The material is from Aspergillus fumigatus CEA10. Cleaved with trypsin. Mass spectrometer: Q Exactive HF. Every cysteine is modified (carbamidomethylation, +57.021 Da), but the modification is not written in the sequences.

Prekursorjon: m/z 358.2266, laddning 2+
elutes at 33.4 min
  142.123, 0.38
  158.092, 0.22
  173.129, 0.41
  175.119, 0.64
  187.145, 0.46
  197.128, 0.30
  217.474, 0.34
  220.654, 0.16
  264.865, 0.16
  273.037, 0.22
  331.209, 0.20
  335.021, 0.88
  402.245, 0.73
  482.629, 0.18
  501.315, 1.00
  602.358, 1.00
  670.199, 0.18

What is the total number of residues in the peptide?
A total of 7 residues.

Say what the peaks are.
158.092  y_1-NH3
175.119  y_1
187.145  a_2
197.128  b_2-H2O
331.209  y_3
402.245  y_4
501.315  y_5
602.358  y_6

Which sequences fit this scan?
ITVAGVR
How sure: confident
Alternatives: none found